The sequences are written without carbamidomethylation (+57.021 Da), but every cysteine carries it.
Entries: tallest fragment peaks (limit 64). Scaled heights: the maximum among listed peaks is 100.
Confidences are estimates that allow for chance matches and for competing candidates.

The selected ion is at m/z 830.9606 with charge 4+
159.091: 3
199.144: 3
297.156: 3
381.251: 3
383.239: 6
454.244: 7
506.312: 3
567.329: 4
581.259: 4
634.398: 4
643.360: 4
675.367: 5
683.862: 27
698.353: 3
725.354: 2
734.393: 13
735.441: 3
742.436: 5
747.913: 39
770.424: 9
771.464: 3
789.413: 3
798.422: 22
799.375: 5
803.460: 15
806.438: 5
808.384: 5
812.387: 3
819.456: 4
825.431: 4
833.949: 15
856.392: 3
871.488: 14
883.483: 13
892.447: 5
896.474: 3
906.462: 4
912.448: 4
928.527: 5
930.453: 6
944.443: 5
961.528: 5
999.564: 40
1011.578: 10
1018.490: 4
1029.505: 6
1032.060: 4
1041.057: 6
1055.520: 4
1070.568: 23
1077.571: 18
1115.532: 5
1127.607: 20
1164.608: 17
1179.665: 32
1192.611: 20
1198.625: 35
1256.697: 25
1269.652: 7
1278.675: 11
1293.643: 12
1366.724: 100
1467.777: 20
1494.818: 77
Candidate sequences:
1) VVIAYEPVWAIGTGVVATPAQAQEVHAFLRK (fairly confident)
Mods: none
Formula: C155H242N40O41
Bonds covered: 12 of 30
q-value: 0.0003
Source protein: Plastid triose phosphate isomerase (A6XGS7)
Residues: 194-224
Peak annotations: Imm-W at 159.091 | b2 at 199.144 | internal PAQ at 297.156 | internal PVWA at 454.244 | internal PVWAI at 567.329 | y5 at 634.398 | b6 at 675.367 | y13(2+) at 747.913 | y6 at 771.464 | y14-H2O(2+) at 789.413 | y14(2+) at 798.422 | y15-NH3(2+) at 825.431 | y15(2+) at 833.949 | b8 at 871.488 | y16(2+) at 883.483 | y18(2+) at 961.528 | y8 at 999.564 | y20-NH3(2+) at 1032.060 | y9 at 1127.607 | y13 at 1494.818

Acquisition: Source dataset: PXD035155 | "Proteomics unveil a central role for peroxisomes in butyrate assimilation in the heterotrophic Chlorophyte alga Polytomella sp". Organism: Polytomella sp. SAG 198.80. Conditions of this sample: strain: SAG 198.80; material: cells; medium: HBP medium with butyrate (1 gC/L); time: exponential growth phase. Cleaved with trypsin. Analysis was carried out on Q Exactive HF.